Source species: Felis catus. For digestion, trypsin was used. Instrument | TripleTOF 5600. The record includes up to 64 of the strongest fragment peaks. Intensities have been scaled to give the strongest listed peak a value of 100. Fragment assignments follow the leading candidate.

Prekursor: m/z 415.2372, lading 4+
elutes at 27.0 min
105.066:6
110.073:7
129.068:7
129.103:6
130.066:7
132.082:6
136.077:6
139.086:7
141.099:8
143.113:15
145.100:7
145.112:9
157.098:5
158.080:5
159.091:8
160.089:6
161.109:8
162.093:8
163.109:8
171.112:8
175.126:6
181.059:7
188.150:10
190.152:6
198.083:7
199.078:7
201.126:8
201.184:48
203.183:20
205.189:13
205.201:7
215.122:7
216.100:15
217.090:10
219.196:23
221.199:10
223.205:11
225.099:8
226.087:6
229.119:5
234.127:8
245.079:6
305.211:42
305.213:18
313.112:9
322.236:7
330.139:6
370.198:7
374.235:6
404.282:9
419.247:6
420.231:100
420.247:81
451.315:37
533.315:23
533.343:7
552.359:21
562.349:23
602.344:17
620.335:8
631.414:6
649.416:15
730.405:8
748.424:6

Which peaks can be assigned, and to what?
305.211 = intact tag, 330.139 = int SQN, 420.247 = b1, 451.315 = y1, 533.315 = b2, 552.359 = y2, 602.344 = b3-H2O, 631.414 = y3-H2O, 649.416 = y3, 730.405 = b4-H2O, 748.424 = b4

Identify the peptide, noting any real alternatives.
(+304.21)-DLSQNFPTK(+304.21)
Estimated probability: 99%
Other possibilities: -

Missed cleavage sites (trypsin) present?
There are none.

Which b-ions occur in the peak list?
b1, b2 and b4.

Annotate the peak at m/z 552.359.
m/z 552.359 is identified as y2, representing the last 2 residues (TK), charge 1+.

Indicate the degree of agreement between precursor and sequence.
The calculated value is m/z 415.2397, and the resulting error is -6.0 ppm.